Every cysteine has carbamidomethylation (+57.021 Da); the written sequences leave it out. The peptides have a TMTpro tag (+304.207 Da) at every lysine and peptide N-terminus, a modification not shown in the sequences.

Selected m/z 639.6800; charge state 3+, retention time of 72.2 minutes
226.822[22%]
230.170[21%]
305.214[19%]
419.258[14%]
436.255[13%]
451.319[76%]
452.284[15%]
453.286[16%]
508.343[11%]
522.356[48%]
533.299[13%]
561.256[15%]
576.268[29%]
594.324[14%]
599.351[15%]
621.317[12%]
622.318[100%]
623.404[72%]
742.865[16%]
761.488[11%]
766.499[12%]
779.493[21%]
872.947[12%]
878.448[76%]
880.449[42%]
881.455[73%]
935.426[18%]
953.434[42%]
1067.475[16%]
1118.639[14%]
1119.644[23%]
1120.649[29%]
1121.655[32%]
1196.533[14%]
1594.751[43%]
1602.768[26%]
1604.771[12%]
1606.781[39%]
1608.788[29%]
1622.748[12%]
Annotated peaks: 305.214: whole tag | 419.258: b1 | 451.319: y1 | 766.499: y4
Interpretation: NLMTSYDTLTK, carrying a sodium ion in place of a proton (+21.982 Da) at an undetermined site
Confidence in the match: tentative, 40%
Runners-up: anything else - tentative, 60%
Observed mass: 1916.018 Da

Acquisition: The proteins had been digested by trypsin. Analysis was carried out on Orbitrap Fusion Lumos.